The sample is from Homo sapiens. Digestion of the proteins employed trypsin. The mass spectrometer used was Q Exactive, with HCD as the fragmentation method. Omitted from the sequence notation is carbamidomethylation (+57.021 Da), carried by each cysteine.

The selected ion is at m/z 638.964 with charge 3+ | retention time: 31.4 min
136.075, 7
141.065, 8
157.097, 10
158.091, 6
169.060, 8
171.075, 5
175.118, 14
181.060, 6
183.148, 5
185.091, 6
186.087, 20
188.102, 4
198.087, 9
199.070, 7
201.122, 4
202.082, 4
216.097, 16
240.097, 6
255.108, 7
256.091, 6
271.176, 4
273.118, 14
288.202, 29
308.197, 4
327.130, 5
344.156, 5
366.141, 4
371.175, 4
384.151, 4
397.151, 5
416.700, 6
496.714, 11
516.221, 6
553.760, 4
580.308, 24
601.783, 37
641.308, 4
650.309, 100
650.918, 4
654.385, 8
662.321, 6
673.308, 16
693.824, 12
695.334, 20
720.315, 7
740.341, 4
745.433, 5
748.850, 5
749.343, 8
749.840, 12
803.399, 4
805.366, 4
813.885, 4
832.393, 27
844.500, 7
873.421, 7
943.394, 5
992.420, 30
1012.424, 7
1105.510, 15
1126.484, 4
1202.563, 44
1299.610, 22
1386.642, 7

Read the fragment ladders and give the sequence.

Given a precursor m/z of 638.964 and a charge of 3+, the neutral mass equals 1913.870 Da.

y series read C-terminus first; origin at water plus a proton (19.018):
y1 175.118: +156.100 = R
y2 288.202: +113.084 = L/I
y4 580.308: +292.106 = maybe E + Y; order not shown
y5 695.334: +115.026 = D
y6 832.393: +137.059 = H
y7 992.420: +160.027 = C(+57.02)
y8 1105.510: +113.090 = L/I
y9 1202.563: +97.053 = P
y10 1299.610: +97.047 = P
y11 1386.642: +87.032 = S
Interval from the last y ion to the full peptide (MH+): 528.24 = a gap, left open

The b series is read from the N-terminus and starts from a proton (1.007):
b2 186.087: +185.080 = maybe A + N, or G + Q; order not shown
b3 273.118: +87.031 = S

Between the cleavages of b 273.118 and y 1386.642, by the precursor mass: 256.12 = tentatively Q + Q

From these steps alone: (185.080 Da)S(256.12 Da)SPPLCHD(292.106 Da)LR. L = Leu or Ile.

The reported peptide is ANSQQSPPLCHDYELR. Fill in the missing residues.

AN accounts for the 185.080 gap (calc. 185.080).
QQ accounts for the 256.12 gap (calc. 256.117).
YE accounts for the 292.106 gap (calc. 292.106).
The peptide's calculated mass is 1913.869 Da.

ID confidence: 0.99
Annotation: 175.118: y1, 288.202: y2, 580.308: y4, 695.334: y5, 832.393: y6, 416.700: y6^2, 992.420: y7, 496.714: y7^2, 1105.510: y8, 1202.563: y9, 601.783: y9^2, 1299.610: y10, 650.309: y10^2, 1386.642: y11, 693.824: y11^2, 186.087: b2, 273.118: b3, 271.176: y2-17, 641.308: y10-18^2, 748.850: y12-18^2, 749.343: y12-17^2, 169.060: b2-17, 255.108: b3-18, 256.091: b3-17, 384.151: b4-17, 158.091: a2, 157.097: SP-28 internal, 185.091: SP internal, 188.102: SQ-28 internal, 198.087: SQ-18 internal, 202.082: NS internal, 216.097: SQ internal, 308.197: PPL internal, 344.156: SQQ internal, 371.175: PLC internal, 720.315: PPLCHD internal, 136.075: immonium Y, 749.840: y12-17^2 iso1